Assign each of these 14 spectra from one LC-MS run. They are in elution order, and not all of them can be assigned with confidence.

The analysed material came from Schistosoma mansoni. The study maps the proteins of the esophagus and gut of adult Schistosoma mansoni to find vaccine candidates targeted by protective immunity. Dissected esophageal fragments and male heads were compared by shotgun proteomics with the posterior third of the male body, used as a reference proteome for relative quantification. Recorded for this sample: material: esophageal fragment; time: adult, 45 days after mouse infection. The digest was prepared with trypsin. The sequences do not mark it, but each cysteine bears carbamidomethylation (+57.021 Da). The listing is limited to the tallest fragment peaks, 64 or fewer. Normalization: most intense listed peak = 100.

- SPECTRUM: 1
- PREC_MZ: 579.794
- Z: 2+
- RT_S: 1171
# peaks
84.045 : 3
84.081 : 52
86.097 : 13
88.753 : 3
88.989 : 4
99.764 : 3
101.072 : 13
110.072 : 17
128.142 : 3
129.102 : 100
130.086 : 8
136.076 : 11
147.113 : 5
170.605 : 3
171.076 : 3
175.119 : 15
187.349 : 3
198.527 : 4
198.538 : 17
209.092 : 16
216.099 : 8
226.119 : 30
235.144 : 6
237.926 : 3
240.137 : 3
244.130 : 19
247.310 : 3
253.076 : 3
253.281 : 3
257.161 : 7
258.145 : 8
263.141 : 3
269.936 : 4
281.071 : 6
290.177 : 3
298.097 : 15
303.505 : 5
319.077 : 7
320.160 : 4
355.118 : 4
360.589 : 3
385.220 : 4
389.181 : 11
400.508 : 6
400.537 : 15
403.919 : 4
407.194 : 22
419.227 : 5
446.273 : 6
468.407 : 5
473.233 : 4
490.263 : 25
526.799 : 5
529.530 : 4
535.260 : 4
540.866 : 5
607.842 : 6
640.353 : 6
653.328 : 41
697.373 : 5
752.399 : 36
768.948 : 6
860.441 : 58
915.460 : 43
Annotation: 147.113 -> y1 +K, 490.263 -> y4 +SQQ, 653.328 -> y5 +Y, 752.399 -> y6 +V, 915.460 -> y7 +Y, 244.130 -> b2 +DK, 407.194 -> b3 +Y, 129.102 -> y1-18, 130.086 -> y1-17, 257.161 -> y2-18, 258.145 -> y2-17, 385.220 -> y3-18, 473.233 -> y4-17, 226.119 -> b2-18, 389.181 -> b3-18, 84.045 -> Imm-Q-17, 84.081 -> Imm-K-17, 101.072 -> Imm-Q, 136.076 -> Imm-Y
Best candidate: DKYVYSQQK - high, 99%
Calculated mass: 1157.5717 Da; Cleavages seen: 5 of 8; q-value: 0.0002; Residues whose order the peaks leave open: D1-K2, S6-Q8

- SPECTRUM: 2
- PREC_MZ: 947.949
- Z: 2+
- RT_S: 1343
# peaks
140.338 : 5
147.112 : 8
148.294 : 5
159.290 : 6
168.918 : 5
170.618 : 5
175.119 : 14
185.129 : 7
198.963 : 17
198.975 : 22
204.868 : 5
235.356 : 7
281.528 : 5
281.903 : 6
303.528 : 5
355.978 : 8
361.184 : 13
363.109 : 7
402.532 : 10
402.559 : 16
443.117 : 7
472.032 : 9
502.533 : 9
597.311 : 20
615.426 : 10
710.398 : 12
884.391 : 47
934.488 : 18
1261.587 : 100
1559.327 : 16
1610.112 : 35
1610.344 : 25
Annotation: 175.119 -> y1 +R, 361.184 -> y3 +GE, 597.311 -> y5 +HV, 710.398 -> y6 +L, 934.488 -> y8 +SH, 1261.587 -> y11 +PDD
Best candidate: KTDTSTPDDSHLHVGER - fairly high, 90%
Calculated mass: 1893.8817 Da; Cleavages seen: 6 of 16; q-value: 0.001; Residues whose order the peaks leave open: K1-T6, P7-D9, S10-H11, H13-V14, G15-E16

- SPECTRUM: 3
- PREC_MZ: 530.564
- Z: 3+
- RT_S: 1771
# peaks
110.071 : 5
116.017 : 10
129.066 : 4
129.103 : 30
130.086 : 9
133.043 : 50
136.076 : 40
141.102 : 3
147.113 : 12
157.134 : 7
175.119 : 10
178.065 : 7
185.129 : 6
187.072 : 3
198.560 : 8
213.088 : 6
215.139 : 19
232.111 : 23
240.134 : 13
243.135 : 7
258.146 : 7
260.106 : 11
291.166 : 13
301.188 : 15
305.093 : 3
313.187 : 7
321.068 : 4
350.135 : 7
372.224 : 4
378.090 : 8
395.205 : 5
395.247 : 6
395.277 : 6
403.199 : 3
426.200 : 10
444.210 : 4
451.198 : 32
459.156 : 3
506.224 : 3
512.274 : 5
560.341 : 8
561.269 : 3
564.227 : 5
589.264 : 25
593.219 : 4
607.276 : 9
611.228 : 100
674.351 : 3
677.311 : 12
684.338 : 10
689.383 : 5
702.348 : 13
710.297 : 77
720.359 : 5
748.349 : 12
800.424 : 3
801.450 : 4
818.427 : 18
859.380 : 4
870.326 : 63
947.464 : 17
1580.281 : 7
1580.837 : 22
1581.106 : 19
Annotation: 147.113 -> y1 +K, 291.166 -> y3 +GS, 451.198 -> y4 +C, 611.228 -> y5 +C, 710.297 -> y6 +V, 870.326 -> y7 +C, 258.146 -> b2 +EK, 444.210 -> b4 +GE, 607.276 -> b5 +Y, 720.359 -> b6 +L, 129.103 -> y1-18, 130.086 -> y1-17, 593.219 -> y5-18, 240.134 -> b2-18, 426.200 -> b4-18, 589.264 -> b5-18, 702.348 -> b6-18, 187.072 -> int(GE), 232.111 -> int(CV-28), 260.106 -> int(CV), 305.093 -> int(CGS), 321.068 -> int(CC), 350.135 -> int(GEY), 378.090 -> int(CCG), 133.043 -> Imm-C(cam), 136.076 -> Imm-Y
Best candidate: EKGEYLCVCCGSK - high, 99%
Calculated mass: 1588.6684 Da; Cleavages seen: 9 of 12; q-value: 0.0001; Residues whose order the peaks leave open: E1-K2, G3-E4, G11-S12

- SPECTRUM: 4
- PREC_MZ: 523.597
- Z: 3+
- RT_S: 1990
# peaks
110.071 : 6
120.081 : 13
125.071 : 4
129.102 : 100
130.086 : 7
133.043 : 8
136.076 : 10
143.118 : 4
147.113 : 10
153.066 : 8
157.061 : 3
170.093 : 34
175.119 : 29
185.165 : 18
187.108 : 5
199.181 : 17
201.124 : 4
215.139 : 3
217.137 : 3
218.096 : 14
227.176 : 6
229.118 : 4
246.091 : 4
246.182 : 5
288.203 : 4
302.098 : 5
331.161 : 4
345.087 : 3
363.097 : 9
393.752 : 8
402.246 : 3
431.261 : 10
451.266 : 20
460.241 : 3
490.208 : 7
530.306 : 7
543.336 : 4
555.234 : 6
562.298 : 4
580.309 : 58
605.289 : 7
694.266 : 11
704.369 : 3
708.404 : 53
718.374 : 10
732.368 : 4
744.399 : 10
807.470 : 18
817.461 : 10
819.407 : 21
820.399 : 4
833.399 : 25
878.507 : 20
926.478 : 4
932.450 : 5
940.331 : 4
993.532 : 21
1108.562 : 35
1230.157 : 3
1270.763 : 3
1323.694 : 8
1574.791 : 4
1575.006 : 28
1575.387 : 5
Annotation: 175.119 -> y1 +R, 288.203 -> y2 +L, 451.266 -> y3 +Y, 580.309 -> y4 +E, 708.404 -> y5 +K, 807.470 -> y6 +V, 878.507 -> y7 +A, 993.532 -> y8 +D, 1108.562 -> y9 +D, 1323.694 -> y11 +SK, 246.091 -> b2 +NM, 562.298 -> y4-18, 218.096 -> a2, 302.098 -> int(DDA), 331.161 -> int(SKD), 136.076 -> Imm-Y
Best candidate: NMSKDDAVKEYLR - high, 99%
Calculated mass: 1567.7664 Da; Cleavages seen: 10 of 12; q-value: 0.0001; Residues whose order the peaks leave open: N1-M2, S3-K4

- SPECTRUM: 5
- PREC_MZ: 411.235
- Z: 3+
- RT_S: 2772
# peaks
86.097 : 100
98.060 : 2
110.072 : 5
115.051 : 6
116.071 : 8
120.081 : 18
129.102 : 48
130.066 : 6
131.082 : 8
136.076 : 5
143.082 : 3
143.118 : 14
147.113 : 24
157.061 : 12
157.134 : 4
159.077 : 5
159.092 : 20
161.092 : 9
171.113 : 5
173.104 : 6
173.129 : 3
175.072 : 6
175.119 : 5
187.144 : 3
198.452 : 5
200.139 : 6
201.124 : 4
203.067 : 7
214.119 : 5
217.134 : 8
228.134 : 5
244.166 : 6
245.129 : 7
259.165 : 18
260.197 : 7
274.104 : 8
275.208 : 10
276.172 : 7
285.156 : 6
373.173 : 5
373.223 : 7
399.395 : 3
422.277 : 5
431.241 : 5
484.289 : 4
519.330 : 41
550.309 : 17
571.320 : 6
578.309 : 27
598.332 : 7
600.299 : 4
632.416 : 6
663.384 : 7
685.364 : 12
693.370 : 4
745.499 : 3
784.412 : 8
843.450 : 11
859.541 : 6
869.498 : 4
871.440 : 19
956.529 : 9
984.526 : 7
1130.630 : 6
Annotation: 147.113 -> y1 +K, 373.223 -> y11^3+, 228.134 -> b2 +NI, 285.156 -> b3 +G, 600.299 -> b6 +VDT, 129.102 -> y1-18, 116.071 -> y2-17^2+, 200.139 -> a2, 274.104 -> int(DTG), 373.173 -> int(GVDT), 86.097 -> Imm-L/I
Best candidate: NIGVDTGTILTK - high, 98%
Calculated mass: 1230.6820 Da; Cleavages seen: 5 of 11; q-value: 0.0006; Residues whose order the peaks leave open: V4-T6, G7-T11

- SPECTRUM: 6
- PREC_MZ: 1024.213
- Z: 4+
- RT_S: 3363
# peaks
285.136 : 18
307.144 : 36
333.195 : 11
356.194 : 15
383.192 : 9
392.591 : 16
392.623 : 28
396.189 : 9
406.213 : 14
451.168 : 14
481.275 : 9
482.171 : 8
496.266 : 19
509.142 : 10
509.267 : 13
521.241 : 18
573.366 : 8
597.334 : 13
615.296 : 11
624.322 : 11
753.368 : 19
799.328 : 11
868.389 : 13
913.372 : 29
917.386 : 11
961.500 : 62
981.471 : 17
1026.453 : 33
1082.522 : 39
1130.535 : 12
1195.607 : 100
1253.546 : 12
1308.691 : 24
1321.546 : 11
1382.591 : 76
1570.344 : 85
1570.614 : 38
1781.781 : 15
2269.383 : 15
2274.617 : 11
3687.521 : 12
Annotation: 307.144 -> y2 +CK, 406.213 -> y3 +V, 521.241 -> y4 +D, 799.328 -> y6 +YD, 913.372 -> y7 +N, 1026.453 -> y8 +L, 356.194 -> b4, 597.334 -> b7 +GLA, 396.189 -> b5-17, 509.267 -> b6-17
Best candidate: GLNAGLAFPTGCSINHCAAHYTPNGGDNTVLNYDDVCK - low, 60%
Probably co-isolated: FHDEGDREPGLEPGDLIITLDEQPHSR [z=3] - 285.136 -> b2, 496.266 -> y4, 624.322 -> y5, 753.368 -> y6, 868.389 -> y7, 981.471 -> y8, 1082.522 -> y9, 1195.607 -> y10, 1308.691 -> y11, 1382.591 -> b12

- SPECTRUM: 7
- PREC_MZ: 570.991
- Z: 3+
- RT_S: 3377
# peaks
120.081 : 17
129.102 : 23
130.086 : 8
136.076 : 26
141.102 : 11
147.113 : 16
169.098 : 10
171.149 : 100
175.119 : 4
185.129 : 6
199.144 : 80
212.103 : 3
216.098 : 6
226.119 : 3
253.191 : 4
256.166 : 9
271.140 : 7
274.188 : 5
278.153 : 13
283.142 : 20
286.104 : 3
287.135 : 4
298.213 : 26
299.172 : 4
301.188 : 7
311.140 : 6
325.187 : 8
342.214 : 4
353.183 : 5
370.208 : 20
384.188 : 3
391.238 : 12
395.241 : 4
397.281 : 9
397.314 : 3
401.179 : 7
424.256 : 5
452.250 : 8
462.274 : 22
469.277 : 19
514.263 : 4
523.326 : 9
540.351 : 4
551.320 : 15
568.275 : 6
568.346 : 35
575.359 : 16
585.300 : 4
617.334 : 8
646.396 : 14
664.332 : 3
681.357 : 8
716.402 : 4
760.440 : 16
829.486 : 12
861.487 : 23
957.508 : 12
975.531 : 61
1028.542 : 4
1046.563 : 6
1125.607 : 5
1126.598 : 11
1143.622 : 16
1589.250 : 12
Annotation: 147.113 -> y1 +K, 278.153 -> y2 +M, 391.238 -> y3 +L, 462.274 -> y4 +A, 575.359 -> y5 +L, 646.396 -> y6 +A, 760.440 -> y7 +N, 861.487 -> y8 +T, 975.531 -> y9 +N, 1046.563 -> y10 +A, 1143.622 -> y11 +P, 199.144 -> b2 +VV, 298.213 -> b3 +V, 397.281 -> b4 +V, 568.346 -> b6 +GN, 129.102 -> y1-18, 130.086 -> y1-17, 1125.607 -> y11-18, 1126.598 -> y11-17, 551.320 -> b6-17, 171.149 -> a2, 540.351 -> a6, 141.102 -> int(PA-28), 169.098 -> int(PA), 185.129 -> int(AL), 212.103 -> int(NP), 216.098 -> int(NT), 256.166 -> int(VVG), 271.140 -> int(VGN), 283.142 -> int(NPA), 287.135 -> int(ANT), 299.172 -> int(NAL), 370.208 -> int(VVGN), 384.188 -> int(PANT), 401.179 -> int(ANTN)
Best candidate: VVVVGNPANTNALALMK - high, 99%
Calculated mass: 1709.9498 Da; Cleavages seen: 14 of 16; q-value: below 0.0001; Residues whose order the peaks leave open: G5-N6

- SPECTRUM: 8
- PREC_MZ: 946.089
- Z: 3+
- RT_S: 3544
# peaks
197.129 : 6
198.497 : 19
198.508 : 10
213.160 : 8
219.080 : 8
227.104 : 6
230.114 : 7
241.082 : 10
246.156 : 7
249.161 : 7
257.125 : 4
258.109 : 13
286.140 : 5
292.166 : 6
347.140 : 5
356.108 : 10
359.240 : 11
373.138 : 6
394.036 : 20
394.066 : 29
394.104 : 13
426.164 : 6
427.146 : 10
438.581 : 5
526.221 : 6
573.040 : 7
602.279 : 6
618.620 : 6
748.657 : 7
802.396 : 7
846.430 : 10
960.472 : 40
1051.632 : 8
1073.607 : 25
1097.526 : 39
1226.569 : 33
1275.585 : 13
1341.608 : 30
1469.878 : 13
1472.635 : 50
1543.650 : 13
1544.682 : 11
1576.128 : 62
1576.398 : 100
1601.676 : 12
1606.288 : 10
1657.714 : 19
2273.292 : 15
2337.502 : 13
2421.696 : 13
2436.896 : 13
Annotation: 246.156 -> y2 +AR, 359.240 -> y3 +I, 846.430 -> y7, 960.472 -> y8 +N, 1097.526 -> y9 +H, 1226.569 -> y10 +E, 1341.608 -> y11 +D, 1472.635 -> y12 +M, 1543.650 -> y13 +A, 1657.714 -> y14 +N, 219.080 -> b2 +SM, 347.140 -> b3 +Q, 1275.585 -> b12-18, 257.125 -> int(AAN), 286.140 -> int(DAV), 373.138 -> int(QED)
Best candidate: SMQEDAVYIAANAMDEHNTEQEIAR - high, 99%
Calculated mass: 2835.2440 Da; Cleavages seen: 12 of 24; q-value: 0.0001; Residues whose order the peaks leave open: S1-M2, E4-A11, T19-E22, A24-R25

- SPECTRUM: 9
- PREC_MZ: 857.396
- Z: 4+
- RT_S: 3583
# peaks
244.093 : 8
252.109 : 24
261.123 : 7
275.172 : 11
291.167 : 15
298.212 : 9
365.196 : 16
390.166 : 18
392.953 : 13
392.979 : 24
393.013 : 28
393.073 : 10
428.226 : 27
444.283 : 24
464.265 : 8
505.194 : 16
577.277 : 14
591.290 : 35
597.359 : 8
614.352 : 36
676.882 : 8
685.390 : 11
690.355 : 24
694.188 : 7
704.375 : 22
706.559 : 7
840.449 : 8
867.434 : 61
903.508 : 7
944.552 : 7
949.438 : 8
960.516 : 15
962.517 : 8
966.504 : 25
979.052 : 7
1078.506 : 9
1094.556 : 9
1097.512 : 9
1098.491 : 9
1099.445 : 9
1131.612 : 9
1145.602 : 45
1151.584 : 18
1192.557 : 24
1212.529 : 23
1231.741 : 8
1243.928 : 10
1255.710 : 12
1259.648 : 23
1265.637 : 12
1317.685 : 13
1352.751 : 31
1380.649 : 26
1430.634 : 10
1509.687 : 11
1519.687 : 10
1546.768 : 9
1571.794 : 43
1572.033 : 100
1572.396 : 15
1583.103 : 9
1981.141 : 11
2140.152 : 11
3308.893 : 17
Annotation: 291.167 -> y3 +GSK, 428.226 -> y4 +H, 591.290 -> y5 +Y, 704.375 -> y6 +I, 867.434 -> y7 +Y, 966.504 -> y8 +V, 1094.556 -> y10 +GA, 1151.584 -> y11 +G, 1265.637 -> y12 +N, 1380.649 -> y13 +D, 1509.687 -> y14 +E, 949.438 -> y18^2+, 1097.512 -> b10, 1212.529 -> b11 +D, 1430.634 -> b13 +FA, 390.166 -> int(PYE), 505.194 -> int(PYED), 577.277 -> int(YIYH)
Best candidate: LGDINHDGFQDFAVGAPYEDNGGAVYIYHGSK - fairly high, 90%
Calculated mass: 3425.5589 Da; Cleavages seen: 15 of 31; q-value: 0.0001; Residues whose order the peaks leave open: L1-Q10, F12-A13, G15-Y18, G23-A24, G30-K32
Probably co-isolated: HNLVQISPEVGEHFDPNIHEAVFQAPLEAGK [z=4] - 252.109 -> b2, 275.172 -> y3, 365.196 -> b3, 464.265 -> b4, 614.352 -> y6, 685.390 -> y7, 960.516 -> y9

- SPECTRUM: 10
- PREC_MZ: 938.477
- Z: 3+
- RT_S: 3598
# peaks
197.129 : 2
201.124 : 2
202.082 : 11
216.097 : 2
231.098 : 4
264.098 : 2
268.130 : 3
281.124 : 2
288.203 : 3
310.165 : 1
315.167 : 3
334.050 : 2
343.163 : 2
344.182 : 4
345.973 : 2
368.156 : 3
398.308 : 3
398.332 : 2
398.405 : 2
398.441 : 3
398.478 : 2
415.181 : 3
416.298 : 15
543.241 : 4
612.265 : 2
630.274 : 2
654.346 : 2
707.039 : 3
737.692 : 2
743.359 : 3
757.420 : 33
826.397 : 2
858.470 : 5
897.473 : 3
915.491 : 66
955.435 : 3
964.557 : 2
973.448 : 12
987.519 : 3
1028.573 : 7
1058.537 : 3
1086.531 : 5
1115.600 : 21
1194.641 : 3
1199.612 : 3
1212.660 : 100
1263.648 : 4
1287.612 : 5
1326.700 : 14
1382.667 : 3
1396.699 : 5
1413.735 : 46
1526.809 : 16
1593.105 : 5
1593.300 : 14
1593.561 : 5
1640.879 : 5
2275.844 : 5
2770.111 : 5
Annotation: 288.203 -> y2 +LR, 416.298 -> y3 +K, 757.420 -> y6 +PED, 858.470 -> y7 +T, 915.491 -> y8 +G, 1028.573 -> y9 +I, 1115.600 -> y10 +S, 1212.660 -> y11 +P, 1326.700 -> y12 +N, 1413.735 -> y13 +S, 1526.809 -> y14 +I, 202.082 -> b2 +NS, 1287.612 -> b12, 897.473 -> y8-18, 1194.641 -> y11-18, 1396.699 -> y13-17, 281.124 -> b3-18, 368.156 -> b4-18, 201.124 -> int(SL), 216.097 -> int(QS), 231.098 -> int(TE), 315.167 -> int(ISN), 344.182 -> int(LTE), 415.181 -> int(PSTE), 543.241 -> int(PSTEQ), 630.274 -> int(PSTEQS)
Best candidate: NSPSTEQSLTELISNPSIGTPEDKLR - fairly high, 90%
Calculated mass: 2812.4090 Da; Cleavages seen: 12 of 25; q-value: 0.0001; Residues whose order the peaks leave open: N1-S2, P3-L12, P21-D23, L25-R26

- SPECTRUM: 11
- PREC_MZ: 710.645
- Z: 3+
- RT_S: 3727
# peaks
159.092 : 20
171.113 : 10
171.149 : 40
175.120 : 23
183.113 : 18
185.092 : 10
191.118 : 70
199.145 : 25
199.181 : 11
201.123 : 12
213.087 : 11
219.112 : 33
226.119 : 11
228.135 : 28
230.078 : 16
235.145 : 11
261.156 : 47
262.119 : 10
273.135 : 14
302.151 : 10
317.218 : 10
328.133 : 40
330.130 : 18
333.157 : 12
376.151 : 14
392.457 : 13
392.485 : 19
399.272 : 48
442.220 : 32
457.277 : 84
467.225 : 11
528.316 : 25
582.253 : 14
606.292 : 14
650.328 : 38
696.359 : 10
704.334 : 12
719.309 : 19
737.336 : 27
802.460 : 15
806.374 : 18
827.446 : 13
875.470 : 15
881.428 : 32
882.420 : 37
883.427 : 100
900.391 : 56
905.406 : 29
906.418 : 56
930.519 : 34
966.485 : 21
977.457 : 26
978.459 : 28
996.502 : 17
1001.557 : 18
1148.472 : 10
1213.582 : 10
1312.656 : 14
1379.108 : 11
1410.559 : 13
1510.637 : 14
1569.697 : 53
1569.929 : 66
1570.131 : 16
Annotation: 175.120 -> y1 +R, 467.225 -> y3 +YE, 582.253 -> y4 +D, 719.309 -> y5 +H, 905.406 -> y6 +W, 1148.472 -> y8 +NE, 1410.559 -> y10 +FD, 213.087 -> b2-18, 376.151 -> b3-18, 159.092 -> Imm-W
Best candidate: ETYVQVFDNEWHDYER - fairly high, 90%
Calculated mass: 2128.9126 Da; Cleavages seen: 7 of 15; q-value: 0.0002; Residues whose order the peaks leave open: E1-V6, F7-D8, N9-E10, Y14-E15

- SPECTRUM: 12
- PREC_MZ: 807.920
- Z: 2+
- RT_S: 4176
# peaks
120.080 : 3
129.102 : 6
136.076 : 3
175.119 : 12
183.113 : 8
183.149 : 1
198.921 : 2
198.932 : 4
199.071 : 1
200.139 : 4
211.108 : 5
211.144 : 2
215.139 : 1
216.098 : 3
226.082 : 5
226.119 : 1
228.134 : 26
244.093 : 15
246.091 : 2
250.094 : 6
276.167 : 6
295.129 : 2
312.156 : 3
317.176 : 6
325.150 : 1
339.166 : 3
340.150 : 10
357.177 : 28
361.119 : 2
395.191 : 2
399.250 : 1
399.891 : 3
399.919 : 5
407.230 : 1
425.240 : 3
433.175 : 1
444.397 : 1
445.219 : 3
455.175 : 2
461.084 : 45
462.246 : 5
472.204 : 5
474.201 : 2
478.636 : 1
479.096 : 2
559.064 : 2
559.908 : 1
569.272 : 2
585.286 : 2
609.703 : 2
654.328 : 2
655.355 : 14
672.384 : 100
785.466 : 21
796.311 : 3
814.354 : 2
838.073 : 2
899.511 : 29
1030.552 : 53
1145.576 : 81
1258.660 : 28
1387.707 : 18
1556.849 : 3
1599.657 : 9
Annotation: 175.119 -> y1 +R, 276.167 -> y2 +T, 462.246 -> y3 +W, 672.384 -> y5 +PL, 785.466 -> y6 +I, 899.511 -> y7 +N, 1030.552 -> y8 +M, 1145.576 -> y9 +D, 1258.660 -> y10 +L, 1387.707 -> y11 +E, 228.134 -> b2 +IN, 357.177 -> b3 +E, 585.286 -> b5 +LD, 445.219 -> y3-17, 655.355 -> y5-17, 211.108 -> b2-17, 339.166 -> b3-18, 340.150 -> b3-17, 200.139 -> a2, 183.149 -> int(IP-28), 211.144 -> int(IP), 216.098 -> int(NE-28), 226.082 -> int(NE-18), 244.093 -> int(NE), 246.091 -> int(MN), 361.119 -> int(DMN), 472.204 -> int(NELD), 474.201 -> int(LDMN)
Best candidate: INELDMNIPLWTR - high, 99%
Calculated mass: 1613.8236 Da; Cleavages seen: 10 of 12; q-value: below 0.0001; Residues whose order the peaks leave open: I1-N2, P9-L10

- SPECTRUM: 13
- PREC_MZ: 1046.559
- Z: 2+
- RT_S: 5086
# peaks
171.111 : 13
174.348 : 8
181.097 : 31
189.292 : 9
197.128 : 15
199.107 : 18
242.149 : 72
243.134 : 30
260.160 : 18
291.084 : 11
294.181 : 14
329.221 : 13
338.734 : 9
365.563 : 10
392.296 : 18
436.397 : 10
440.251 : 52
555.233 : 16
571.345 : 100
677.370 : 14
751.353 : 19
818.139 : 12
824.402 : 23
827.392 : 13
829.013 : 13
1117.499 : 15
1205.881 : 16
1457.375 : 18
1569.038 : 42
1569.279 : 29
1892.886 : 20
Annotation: 260.160 -> y2 +QI, 571.345 -> y5 +PTL, 171.111 -> b2 +AV, 677.370 -> b6, 824.402 -> b7 +M[Oxidation], 242.149 -> y2-18, 243.134 -> y2-17, 440.251 -> int(PTLQ), 555.233 -> int(FM[Oxidation]IM[Oxidation])
Best candidate: AVVFM[Oxidation]IM[Oxidation]PVSSVEVPTLQI - fairly high, 90%
Calculated mass: 2091.0996 Da; Cleavages seen: 5 of 18; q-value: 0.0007; Residues whose order the peaks leave open: A1-V2, V3-I6, P8-V14, P15-L17, Q18-I19

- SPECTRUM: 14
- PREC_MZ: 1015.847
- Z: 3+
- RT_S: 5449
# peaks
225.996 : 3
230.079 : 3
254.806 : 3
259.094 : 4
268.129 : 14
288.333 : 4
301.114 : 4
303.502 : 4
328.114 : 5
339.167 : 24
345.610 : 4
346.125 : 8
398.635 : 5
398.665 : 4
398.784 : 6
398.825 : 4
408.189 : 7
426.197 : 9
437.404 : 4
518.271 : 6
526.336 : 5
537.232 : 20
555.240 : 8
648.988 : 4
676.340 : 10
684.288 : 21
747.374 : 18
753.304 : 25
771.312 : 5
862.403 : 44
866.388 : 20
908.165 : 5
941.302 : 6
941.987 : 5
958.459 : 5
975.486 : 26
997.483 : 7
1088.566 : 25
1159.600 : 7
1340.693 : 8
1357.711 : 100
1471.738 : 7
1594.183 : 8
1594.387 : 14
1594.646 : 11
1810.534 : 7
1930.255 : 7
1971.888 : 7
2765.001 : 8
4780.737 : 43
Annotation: 518.271 -> y4, 676.340 -> y6 +SA, 747.374 -> y7 +A, 862.403 -> y8 +D, 975.486 -> y9 +L, 1088.566 -> y10 +L, 1159.600 -> y11 +A, 1357.711 -> y13 +PT, 1471.738 -> y14 +N, 958.459 -> y9-17, 1340.693 -> y13-17, 268.129 -> b3-17, 339.167 -> b4-17, 426.197 -> b5-17, 555.240 -> b6-17, 684.288 -> b7-17, 771.312 -> b8-17, 997.483 -> b10-17, 230.079 -> int(ND), 259.094 -> int(EE), 301.114 -> int(NDA), 328.114 -> int(SEE-18), 346.125 -> int(SEE)
Best candidate: INGASEESLIFLNDANPTALLDASANTQR - fairly high, 85%
Calculated mass: 3044.5051 Da; Cleavages seen: 9 of 28; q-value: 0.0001; Residues whose order the peaks leave open: I1-A15, P17-T18, S24-A25, N26-R29